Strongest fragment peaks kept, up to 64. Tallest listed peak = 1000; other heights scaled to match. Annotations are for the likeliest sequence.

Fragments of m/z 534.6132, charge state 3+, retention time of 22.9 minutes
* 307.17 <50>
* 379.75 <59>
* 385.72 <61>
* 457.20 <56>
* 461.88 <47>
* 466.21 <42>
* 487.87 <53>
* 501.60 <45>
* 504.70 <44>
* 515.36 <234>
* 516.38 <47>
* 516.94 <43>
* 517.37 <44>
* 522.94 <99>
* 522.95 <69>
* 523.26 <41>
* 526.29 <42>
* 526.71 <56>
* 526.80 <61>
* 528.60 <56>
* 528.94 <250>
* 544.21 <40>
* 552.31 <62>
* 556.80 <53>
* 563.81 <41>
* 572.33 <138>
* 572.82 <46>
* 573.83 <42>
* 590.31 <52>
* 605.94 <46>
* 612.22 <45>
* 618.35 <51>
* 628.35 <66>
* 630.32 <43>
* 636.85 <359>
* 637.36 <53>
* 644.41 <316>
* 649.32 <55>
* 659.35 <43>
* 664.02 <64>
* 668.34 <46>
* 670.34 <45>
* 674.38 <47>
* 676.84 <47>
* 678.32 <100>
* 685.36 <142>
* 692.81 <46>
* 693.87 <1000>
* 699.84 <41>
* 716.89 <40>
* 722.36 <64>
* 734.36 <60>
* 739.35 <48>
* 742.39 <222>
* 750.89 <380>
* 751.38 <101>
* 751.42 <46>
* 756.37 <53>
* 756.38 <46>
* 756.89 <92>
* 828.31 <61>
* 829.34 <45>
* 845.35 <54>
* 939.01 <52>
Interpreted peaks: 515.36 -> y4 | 644.41 -> y5 | 572.33 -> y9^2 | 636.85 -> y10^2 | 693.87 -> y11^2 | 750.89 -> y12^2 | 845.35 -> b7 | 563.81 -> y9-NH3^2 | 628.35 -> y10-NH3^2 | 685.36 -> y11-NH3^2 | 742.39 -> y12-NH3^2 | 828.31 -> b7-NH3 | 528.60 -> precursor-H2O^3 | 528.94 -> precursor-NH3^3
Best match: TNNEDRDIEIVRK (0.99)
Calculated mass: 1600.8169 Da | Intensity explained: 55% | Cleavages seen: 7 of 12 | Taxon: Candidatus Lokiarchaeum | Residues the ladder does not order: D5-D7, I10-K13

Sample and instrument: The specimen is from Candidatus Lokiarchaeum ossiferum. Cleaved with trypsin. Spectrometer: timsTOF HT.